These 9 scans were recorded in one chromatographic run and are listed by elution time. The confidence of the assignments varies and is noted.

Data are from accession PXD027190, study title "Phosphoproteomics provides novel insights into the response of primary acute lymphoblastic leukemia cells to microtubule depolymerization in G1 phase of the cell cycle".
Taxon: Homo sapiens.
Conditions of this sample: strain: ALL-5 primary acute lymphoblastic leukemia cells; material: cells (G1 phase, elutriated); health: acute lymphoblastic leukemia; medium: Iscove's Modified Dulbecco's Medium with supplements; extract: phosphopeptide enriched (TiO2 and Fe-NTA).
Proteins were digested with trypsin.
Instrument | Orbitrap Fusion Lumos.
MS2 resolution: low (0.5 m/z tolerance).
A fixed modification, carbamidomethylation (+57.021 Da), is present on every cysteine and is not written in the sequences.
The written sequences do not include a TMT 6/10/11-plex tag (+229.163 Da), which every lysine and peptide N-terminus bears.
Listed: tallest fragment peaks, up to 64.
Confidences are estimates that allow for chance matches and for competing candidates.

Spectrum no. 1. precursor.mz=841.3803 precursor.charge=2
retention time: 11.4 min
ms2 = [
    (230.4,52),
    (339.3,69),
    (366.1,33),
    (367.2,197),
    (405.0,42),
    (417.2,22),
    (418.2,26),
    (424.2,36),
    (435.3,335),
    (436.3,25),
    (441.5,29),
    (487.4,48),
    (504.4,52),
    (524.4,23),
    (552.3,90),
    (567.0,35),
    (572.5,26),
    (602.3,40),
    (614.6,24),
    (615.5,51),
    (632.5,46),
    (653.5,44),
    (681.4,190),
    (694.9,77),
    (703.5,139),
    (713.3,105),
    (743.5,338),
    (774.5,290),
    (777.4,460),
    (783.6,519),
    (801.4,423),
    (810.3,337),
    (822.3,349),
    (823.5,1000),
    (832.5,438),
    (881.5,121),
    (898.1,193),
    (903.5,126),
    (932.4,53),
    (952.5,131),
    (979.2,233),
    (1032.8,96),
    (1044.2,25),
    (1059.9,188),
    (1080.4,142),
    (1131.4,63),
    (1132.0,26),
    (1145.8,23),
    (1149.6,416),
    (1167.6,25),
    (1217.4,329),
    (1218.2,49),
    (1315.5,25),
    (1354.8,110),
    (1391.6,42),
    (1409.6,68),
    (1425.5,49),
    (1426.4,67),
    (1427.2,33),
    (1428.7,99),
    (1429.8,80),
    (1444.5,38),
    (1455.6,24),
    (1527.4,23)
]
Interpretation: HGQEEAAQS[Phospho]PYR [0.99]
Formula: C65[13C]4H106N20[15N]O26P; Precursor error: +0.0 ppm; Organism: Homo sapiens; Neutral mass: 1680.746 Da
Ion assignments: 435.3 y3 +PYR, 602.3 y4 +S[Phospho], 801.4 y6 +AQ, 1315.5 y11, 367.2 b1 +H, 424.2 b2 +G, 552.3 b3 +Q, 681.4 b4 +E, 810.3 b5 +E, 881.5 b6 +A, 952.5 b7 +A, 1080.4 b8 +Q, 417.2 y3-H2O, 418.2 y3-NH3, 504.4 y4-H3PO4, 632.5 y5-H3PO4, 713.3 y5-NH3, 703.5 y6-H3PO4, 774.5 y7-H3PO4, 903.5 y8-H3PO4, 1217.4 y11-H3PO4, 1149.6 b9-H3PO4, 1409.6 b11-H3PO4, 339.3 a1, 524.4 a3, 653.5 a4, 832.5 parent-H2O++, 436.3 y3 13C

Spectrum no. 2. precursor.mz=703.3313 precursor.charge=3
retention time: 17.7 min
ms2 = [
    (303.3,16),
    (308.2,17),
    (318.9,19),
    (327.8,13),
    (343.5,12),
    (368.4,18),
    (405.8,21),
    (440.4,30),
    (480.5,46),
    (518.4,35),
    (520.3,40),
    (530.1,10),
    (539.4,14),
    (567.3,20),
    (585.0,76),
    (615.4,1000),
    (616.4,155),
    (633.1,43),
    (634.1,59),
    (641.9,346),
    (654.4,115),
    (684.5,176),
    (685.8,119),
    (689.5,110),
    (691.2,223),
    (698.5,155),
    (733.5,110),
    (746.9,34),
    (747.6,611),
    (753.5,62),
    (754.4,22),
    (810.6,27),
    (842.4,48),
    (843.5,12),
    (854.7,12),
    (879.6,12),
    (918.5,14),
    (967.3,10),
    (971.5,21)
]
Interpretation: IHSSVGS[Phospho]CENIPSQQR [0.98]
Formula: C80[13C]4H140N26[15N]O32PS; Precursor error: +0.0 ppm; Organism: Homo sapiens; Neutral mass: 2106.972 Da
Ion assignments: 518.4 y4, 615.4 y5 +P, 842.4 y7 +NI, 971.5 y8 +E, 480.5 b2 +IH, 654.4 b4 +SS, 753.5 b5 +V, 810.6 b6 +G, 405.8 b6++, 634.1 b9++ +S[Phospho]CE, 691.2 b10++ +N, 747.6 b11++ +I, 440.4 b7-H3PO4++, 520.3 b8-H3PO4++, 585.0 b9-H3PO4++, 641.9 b10-H3PO4++, 698.5 b11-H3PO4++, 746.9 b12-H3PO4++, 616.4 y5 13C, 754.4 b5 13C, 843.5 y7 13C

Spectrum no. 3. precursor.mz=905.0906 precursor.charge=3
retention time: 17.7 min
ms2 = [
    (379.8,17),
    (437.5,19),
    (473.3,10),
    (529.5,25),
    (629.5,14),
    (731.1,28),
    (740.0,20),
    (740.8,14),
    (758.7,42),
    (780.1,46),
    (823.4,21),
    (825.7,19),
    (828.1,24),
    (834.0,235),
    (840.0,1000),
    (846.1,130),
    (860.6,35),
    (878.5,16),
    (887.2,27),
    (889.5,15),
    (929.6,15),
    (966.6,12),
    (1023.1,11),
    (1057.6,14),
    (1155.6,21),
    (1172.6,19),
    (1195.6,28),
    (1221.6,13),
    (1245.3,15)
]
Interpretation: S[Phospho]SSISEEKGDS[Phospho]DDEKPR [0.35]; or SSS[Phospho]ISEEKGDS[Phospho]DDEKPR [0.30]; or SS[Phospho]SISEEKGDS[Phospho]DDEKPR [0.25]
Organism: Homo sapiens; Neutral mass: 2712.250 Da
Ion assignments (first sequence): 758.7 y4, 1155.6 y7 +S[Phospho]DD, 780.1 b10++, 1057.6 y7-H3PO4, 529.5 y7-H3PO4++, 834.0 y10-H2O++, 473.3 b3-H3PO4, 731.1 b10-H3PO4++

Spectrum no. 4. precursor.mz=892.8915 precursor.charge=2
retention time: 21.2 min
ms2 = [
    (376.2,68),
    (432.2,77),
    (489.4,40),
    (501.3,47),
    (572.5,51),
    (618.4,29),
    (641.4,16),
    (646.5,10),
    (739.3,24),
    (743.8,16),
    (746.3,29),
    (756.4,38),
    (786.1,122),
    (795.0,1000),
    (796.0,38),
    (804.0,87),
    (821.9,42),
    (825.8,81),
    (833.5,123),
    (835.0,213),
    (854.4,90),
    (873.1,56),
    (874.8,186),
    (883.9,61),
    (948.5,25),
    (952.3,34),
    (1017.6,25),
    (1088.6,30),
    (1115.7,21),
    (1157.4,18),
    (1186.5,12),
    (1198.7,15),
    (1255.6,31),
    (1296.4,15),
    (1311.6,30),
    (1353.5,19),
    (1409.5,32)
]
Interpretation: SDS[Phospho]AS[Phospho]DSQEIK [0.95]
Formula: C61[13C]8H117N15[15N]2O33P2; Precursor error: +0.0 ppm; Organism: Homo sapiens; Neutral mass: 1783.768 Da
Ion assignments: 376.2 y1 +K, 489.4 y2 +I, 618.4 y3 +E, 746.3 y4 +Q, 833.5 y5 +S, 948.5 y6 +D, 1115.7 y7 +S[Phospho], 1353.5 y9 +S[Phospho]A, 432.2 b2 +SD, 952.3 b6, 1296.4 b9 +SQE, 1409.5 b10 +I, 1017.6 y7-H3PO4, 1088.6 y8-H3PO4, 1255.6 y9-H3PO4, 501.3 b3-H3PO4, 739.3 b5-H3PO4, 854.4 b6-H3PO4, 1311.6 b10-H3PO4, 883.9 parent-H2O++

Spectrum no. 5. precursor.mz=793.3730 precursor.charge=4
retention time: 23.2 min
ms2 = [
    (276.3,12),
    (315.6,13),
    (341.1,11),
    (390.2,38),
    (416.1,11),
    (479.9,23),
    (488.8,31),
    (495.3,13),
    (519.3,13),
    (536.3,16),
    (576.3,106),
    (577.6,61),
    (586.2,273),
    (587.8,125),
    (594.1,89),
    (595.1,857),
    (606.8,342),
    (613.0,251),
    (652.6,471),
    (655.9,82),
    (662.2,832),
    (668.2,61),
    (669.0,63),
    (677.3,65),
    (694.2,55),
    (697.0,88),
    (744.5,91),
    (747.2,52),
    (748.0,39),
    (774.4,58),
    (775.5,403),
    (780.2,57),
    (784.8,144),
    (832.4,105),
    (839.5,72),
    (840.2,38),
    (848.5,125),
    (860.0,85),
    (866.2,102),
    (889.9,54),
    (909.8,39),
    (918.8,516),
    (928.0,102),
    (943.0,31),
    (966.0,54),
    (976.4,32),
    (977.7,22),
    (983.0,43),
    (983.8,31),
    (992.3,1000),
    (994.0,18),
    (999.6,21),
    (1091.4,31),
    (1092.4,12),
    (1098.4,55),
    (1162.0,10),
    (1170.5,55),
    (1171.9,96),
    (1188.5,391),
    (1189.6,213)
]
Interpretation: REDSRGS[Phospho]LIPEGATGFPDQGNTGENTR [0.65]; or REDS[Phospho]RGSLIPEGATGFPDQGNTGENTR [0.35]
Organism: Homo sapiens; Neutral mass: 3169.463 Da
Ion assignments (first sequence): 390.2 y3 +NTR, 519.3 y4 +E, 576.3 y5 +G, 677.3 y6 +T, 848.5 y8 +GN, 976.4 y9 +Q, 488.8 y9++, 1091.4 y10 +D, 1188.5 y11 +P, 595.1 y11++, 697.0 y13++ +GF, 747.2 y14++ +T, 775.5 b11++, 839.5 b13++ +GA, 889.9 b14++ +T, 918.8 b15++ +G, 613.0 b15+++, 992.3 b16++ +F, 1098.4 b18++ +PD, 832.4 b21+++ +QGN, 928.0 b24+++ +TGE, 1170.5 y11-H2O, 943.0 b16-H3PO4++, 983.0 b16-H2O++, 1092.4 y10 13C, 1189.6 y11 13C

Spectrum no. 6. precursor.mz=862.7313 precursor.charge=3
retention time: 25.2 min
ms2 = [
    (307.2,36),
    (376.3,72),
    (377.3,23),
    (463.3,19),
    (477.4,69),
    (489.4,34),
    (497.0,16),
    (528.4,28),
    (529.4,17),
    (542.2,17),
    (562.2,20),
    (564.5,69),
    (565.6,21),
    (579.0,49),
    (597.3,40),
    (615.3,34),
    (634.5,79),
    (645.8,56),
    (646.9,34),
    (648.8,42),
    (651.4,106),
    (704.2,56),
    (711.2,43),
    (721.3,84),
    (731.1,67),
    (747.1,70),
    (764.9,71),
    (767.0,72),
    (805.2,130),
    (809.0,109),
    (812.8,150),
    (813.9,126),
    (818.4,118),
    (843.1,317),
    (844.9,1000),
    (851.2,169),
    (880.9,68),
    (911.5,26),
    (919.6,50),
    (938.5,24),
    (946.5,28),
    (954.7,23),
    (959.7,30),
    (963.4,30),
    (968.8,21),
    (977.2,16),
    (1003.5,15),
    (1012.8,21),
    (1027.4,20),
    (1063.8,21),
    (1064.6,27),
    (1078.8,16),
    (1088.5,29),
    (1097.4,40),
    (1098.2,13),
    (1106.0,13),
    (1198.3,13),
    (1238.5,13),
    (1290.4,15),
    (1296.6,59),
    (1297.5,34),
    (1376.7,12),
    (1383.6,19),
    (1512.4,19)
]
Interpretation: FSGISGCSDGVSQEGS[Phospho]ASSTK [0.75]; or FSGISGCSDGVSQEGSAS[Phospho]STK [0.15]
Organism: Homo sapiens; Neutral mass: 2585.172 Da
Ion assignments (first sequence): 376.3 y1 +K, 477.4 y2 +T, 564.5 y3 +S, 651.4 y4 +S, 946.5 y7 +GS[Phospho]A, 645.8 y10++ +SQE, 721.3 b5, 938.5 b7 +GC, 1296.6 b11, 648.8 b11++, 1383.6 b12 +S, 489.4 y8-H3PO4++, 919.6 b17-H3PO4++, 565.6 y3 13C, 1297.5 b11 13C

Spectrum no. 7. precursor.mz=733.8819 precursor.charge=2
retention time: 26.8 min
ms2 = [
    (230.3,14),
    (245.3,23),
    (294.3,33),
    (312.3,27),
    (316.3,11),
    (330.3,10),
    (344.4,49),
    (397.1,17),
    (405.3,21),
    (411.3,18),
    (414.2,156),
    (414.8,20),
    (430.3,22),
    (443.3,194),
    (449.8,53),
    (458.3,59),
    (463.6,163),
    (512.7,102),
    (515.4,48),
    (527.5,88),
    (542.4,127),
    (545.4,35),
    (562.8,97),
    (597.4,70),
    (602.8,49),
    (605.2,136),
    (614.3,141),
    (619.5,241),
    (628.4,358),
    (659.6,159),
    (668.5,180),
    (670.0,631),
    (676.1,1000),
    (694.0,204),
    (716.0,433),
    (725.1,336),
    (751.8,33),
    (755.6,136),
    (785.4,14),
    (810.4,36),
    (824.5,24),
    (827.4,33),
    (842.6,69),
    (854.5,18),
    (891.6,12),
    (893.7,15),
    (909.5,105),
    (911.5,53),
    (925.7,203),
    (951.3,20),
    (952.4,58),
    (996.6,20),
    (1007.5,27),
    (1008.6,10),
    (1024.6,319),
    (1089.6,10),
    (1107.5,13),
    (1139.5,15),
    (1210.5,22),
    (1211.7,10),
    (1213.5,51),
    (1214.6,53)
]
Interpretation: NNS[Phospho]SGRVPTII [0.55]; or NNSS[Phospho]GRVPTII [0.45]
Organism: Homo sapiens; Neutral mass: 1465.749 Da
Ion assignments (first sequence): 245.3 y2 +II, 443.3 y4 +PT, 542.4 y5 +V, 755.6 y7 +GR, 842.6 y8 +S, 344.4 b1 +N, 458.3 b2 +N, 925.7 b6, 1024.6 b7 +V, 668.5 b10++ +PTI, 824.5 y8-H2O, 911.5 y9-H3PO4, 527.5 b3-H3PO4, 614.3 b4-H3PO4, 827.4 b6-H3PO4, 414.2 b6-H3PO4++, 1007.5 b7-NH3, 619.5 b10-H3PO4++, 430.3 a2, 597.4 a3, 512.7 b7++ or b8-H3PO4++, 725.1 parent-H2O++, 1008.6 b7-NH3 13C

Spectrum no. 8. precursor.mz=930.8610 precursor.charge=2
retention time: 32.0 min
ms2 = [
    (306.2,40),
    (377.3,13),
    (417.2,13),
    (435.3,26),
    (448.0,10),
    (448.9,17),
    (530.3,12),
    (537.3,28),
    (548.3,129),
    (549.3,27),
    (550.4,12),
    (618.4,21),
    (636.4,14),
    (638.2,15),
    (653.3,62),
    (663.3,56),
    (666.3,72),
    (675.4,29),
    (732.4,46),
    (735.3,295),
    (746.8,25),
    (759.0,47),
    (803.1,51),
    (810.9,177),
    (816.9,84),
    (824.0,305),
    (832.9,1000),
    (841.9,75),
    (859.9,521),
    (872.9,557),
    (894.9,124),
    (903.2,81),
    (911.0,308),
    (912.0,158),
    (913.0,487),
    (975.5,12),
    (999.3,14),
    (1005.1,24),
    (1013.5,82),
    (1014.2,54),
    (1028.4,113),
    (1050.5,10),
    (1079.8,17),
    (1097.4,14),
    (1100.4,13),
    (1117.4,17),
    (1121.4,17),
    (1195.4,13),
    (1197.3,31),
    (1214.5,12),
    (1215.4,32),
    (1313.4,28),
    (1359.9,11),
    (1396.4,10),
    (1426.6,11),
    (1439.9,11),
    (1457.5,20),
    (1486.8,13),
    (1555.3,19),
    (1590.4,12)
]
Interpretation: FCES[Phospho]PTS[Phospho]DLEMR [0.60]; or FCES[Phospho]PT[Phospho]SDLEMR [0.35]
Organism: Homo sapiens; Neutral mass: 1859.707 Da
Ion assignments (first sequence): 306.2 y2 +MR, 435.3 y3 +E, 548.3 y4 +L, 663.3 y5 +D, 1028.4 y8 +PTS[Phospho], 537.3 b2 +FC, 666.3 b3 +E, 1313.4 b8, 732.4 y6-H3PO4, 1097.4 y9-H3PO4, 735.3 b4-H3PO4, 1013.5 b6-H2O, 1100.4 b7-H3PO4, 1215.4 b8-H3PO4, 1457.5 b10-H3PO4

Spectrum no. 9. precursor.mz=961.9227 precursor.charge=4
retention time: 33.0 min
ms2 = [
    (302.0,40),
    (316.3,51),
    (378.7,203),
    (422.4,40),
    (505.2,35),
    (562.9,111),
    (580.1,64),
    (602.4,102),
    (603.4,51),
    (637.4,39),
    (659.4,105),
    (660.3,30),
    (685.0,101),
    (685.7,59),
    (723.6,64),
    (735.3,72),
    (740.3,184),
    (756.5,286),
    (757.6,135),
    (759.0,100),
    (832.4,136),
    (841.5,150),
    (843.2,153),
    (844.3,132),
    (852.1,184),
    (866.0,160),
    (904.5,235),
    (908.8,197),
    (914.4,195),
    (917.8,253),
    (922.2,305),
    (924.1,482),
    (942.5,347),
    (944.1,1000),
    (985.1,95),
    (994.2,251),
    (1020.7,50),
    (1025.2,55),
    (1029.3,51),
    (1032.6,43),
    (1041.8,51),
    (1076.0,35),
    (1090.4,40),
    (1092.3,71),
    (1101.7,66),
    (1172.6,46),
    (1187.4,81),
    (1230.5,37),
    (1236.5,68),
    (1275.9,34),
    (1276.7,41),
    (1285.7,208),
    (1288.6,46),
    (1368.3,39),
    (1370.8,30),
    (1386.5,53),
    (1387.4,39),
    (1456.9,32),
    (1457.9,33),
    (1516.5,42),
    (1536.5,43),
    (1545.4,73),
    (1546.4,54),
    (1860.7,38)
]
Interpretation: ALSEEM[Oxidation]ADTLEEGSAS[Phospho]PTS[Phospho]PDYSLDSPGPEK [0.15]; or ALS[Phospho]EEM[Oxidation]ADTLEEGSASPTS[Phospho]PDYSLDSPGPEK [0.15]; or ALS[Phospho]EEM[Oxidation]ADTLEEGSAS[Phospho]PTSPDYSLDSPGPEK [0.10]; or ALSEEM[Oxidation]ADT[Phospho]LEEGSASPTS[Phospho]PDYSLDSPGPEK [0.05]
Neutral mass: 3843.662 Da
Ion assignments (first sequence): 602.4 y3 +PEK, 659.4 y4 +G, 756.5 y5 +P, 378.7 y5++, 422.4 y6++ +S, 1545.4 b26++, 1092.3 y19-H3PO4++, 1288.6 b10-H2O, 603.4 y3 13C, 660.3 y4 13C, 757.6 y5 13C